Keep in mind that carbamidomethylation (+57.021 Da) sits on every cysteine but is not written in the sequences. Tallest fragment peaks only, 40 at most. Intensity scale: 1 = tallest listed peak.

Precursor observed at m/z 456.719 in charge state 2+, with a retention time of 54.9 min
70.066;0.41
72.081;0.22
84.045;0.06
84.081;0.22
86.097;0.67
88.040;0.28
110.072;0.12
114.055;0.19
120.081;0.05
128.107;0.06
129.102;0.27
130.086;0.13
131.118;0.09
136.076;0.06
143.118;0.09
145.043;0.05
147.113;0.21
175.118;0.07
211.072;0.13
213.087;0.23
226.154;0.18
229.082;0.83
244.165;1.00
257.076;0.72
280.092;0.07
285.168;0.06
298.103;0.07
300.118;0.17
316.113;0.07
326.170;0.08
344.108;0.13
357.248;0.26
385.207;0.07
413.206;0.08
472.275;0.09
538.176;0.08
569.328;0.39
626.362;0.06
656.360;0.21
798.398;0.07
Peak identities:
147.113,y1 +K
244.165,y2 +P
357.248,y3 +L
472.275,y4 +D
569.328,y5 +P
285.168,y5++
656.360,y6 +S
257.076,b2 +[+26.0157]-DD
344.108,b3 +S
129.102,y1-H2O
130.086,y1-NH3
226.154,y2-H2O
538.176,b5-H2O
114.055,a1
229.082,a2
316.113,a3
213.087,internal PD
300.118,internal DSP
326.170,internal PDL
70.066,immonium P
84.081,immonium K-NH3
86.097,immonium L/I
88.040,immonium D
Top candidate: [+26.0157]-DDSPDLPK
ID confidence: 85%
Theoretical neutral mass: 911.4236 Da; Explained intensity: 83%; Backbone bonds with an ion: 6 of 7; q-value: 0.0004; Source protein: Albumin (ALB, P02769); Order not shown by the fragments: D1-D2

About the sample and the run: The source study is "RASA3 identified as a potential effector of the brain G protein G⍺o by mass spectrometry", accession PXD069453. Origin (species): Mus musculus. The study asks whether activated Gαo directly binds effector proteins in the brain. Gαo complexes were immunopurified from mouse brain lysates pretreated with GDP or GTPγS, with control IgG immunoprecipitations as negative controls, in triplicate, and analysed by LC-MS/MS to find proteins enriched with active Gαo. Proteolysis was carried out with trypsin. Spectra were acquired on Q Exactive Plus.